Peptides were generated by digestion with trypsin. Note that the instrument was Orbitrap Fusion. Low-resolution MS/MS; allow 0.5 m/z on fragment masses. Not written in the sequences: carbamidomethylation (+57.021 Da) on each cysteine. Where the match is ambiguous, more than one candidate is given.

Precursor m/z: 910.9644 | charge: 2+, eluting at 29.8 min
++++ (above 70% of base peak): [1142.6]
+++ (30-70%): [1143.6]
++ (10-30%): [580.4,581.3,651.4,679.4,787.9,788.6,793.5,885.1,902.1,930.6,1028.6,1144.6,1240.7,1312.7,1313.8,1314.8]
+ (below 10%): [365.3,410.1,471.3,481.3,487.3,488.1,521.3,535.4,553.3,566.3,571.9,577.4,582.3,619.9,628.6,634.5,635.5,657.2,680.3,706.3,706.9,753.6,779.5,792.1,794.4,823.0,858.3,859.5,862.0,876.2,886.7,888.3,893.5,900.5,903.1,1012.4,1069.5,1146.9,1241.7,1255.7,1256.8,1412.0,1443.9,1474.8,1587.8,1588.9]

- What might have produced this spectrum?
  1. VFYVGLPDHPDYALSK - 0.99

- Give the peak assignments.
  y10	1142.6
y10 isotope	1143.6
y12	1312.7
y12 isotope	1313.8
y7	793.5
y14++	787.9
b6	679.4
prec-H2O++	902.1
y8	930.6
b9	1028.6
b11	1240.7
a6	651.4
y5	581.3
y7 isotope	794.4
b14	1587.8
b6 isotope	680.3
b3	410.1
b11 isotope	1241.7
y10++	571.9
b5	566.3
y11	1255.7
b13	1474.8
y11++	628.6
b14 isotope	1588.9
a4	481.3
y5 isotope	582.3

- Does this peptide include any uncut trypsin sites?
  No missed sites.